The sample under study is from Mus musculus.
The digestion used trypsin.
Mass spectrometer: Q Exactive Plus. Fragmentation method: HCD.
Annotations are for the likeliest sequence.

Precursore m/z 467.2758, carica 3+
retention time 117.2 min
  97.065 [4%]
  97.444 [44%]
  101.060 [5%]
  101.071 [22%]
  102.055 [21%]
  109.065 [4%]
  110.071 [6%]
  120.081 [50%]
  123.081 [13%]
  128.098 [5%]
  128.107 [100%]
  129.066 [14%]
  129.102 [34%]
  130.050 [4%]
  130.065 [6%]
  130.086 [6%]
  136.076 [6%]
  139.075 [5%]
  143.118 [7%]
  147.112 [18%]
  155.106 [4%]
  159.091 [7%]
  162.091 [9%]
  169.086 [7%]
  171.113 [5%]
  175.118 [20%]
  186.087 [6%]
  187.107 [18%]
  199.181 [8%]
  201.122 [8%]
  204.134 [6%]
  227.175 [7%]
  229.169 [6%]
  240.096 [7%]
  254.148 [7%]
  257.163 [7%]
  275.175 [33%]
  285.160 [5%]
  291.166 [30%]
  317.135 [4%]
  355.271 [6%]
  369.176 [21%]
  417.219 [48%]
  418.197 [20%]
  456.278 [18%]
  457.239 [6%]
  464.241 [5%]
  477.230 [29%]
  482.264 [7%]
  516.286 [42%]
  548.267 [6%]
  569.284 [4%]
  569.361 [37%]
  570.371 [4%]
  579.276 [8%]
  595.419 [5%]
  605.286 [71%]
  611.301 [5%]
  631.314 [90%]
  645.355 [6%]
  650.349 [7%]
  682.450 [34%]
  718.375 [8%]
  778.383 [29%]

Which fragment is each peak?
immonium E at 102.055, y1-H2O+ at 129.102, y1-NH3+ at 130.086, y1+ at 147.112, int. GAG at 186.087, a2+ at 187.107, y2+ at 204.134, y3+ at 291.166, int. KLL at 355.271, b4+ at 456.278, y5+ at 477.230, y6+ at 548.267, b5+ at 569.361, y7+ at 605.286, b6+ at 682.450, y8+ at 718.375

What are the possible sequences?
DVKLLLLGAGESGK - 99%

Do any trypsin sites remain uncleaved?
Count: 1. Location: after K3.